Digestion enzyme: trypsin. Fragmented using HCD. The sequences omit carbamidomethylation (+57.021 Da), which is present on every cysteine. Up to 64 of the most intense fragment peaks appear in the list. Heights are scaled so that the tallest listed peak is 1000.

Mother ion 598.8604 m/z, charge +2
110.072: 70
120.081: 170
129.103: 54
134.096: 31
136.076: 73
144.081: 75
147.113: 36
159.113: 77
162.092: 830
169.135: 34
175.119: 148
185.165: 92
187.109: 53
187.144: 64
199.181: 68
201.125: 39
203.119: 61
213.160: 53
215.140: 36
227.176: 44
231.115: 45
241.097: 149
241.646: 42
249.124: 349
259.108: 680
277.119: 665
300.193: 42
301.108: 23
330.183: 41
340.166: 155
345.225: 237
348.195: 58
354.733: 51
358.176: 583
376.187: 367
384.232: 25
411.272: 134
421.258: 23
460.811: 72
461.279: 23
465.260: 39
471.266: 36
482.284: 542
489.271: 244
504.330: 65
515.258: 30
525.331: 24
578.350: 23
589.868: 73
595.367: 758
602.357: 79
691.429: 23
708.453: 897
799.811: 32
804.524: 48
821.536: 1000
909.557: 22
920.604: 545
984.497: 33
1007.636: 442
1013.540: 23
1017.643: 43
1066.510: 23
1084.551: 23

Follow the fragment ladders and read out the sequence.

Precursor m/z 598.8604 at 2+ works out to 1195.706 Da neutral mass.

y ladder, starting at 19.018 for water plus a proton, read from the C-terminus:
y1 175.119: +156.101 = R
y3 345.225: +170.106 = a gap that fits A + V, or G + L/I (order open)
y4 482.284: +137.059 = H
y5 595.367: +113.083 = L/I
y6 708.453: +113.086 = L/I
y7 821.536: +113.083 = L/I
y8 920.604: +99.068 = V
y9 1007.636: +87.032 = S
Beyond the last y ion, up to the whole peptide (MH+): 189.08 = F with the terminal +42.01

The b ladder begins at 1.007 (a proton) and is read from the N-terminus:
b2 277.119: +276.112 = a gap that fits E + F (order open)
b3 376.187: +99.068 = V
b4 489.271: +113.084 = L/I
b5 602.357: +113.086 = L/I

That gives [Acetyl]-FSVLLLH[170.106]R; these steps do not settle the rest. L is written for L/I.

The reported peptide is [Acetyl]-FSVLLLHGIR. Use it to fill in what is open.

- GI: calculated 170.106, observed 170.106
Peptide mass: 1195.708 Da (calculated).

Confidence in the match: confident
Assigned peaks: 110.072 -> imm. H, 120.081 -> imm. F, 159.113 -> int(SV-28), 162.092 -> a1, 175.119 -> y1, 185.165 -> int(VL-28), 187.109 -> int(SV), 199.181 -> int(LL-28), 213.160 -> int(VL), 227.176 -> int(LL), 249.124 -> a2, 259.108 -> b2-18, 277.119 -> b2, 300.193 -> int(SVL), 345.225 -> y3, 348.195 -> a3, 354.733 -> y6^2, 358.176 -> b3-18, 376.187 -> b3, 411.272 -> y7^2, 421.258 -> int(LLHG), 460.811 -> y8^2, 461.279 -> a4, 465.260 -> y4-17, 482.284 -> y4, 489.271 -> b4, 595.367 -> y5, 602.357 -> b5, 691.429 -> y6-17, 708.453 -> y6, 821.536 -> y7, 920.604 -> y8, 1007.636 -> y9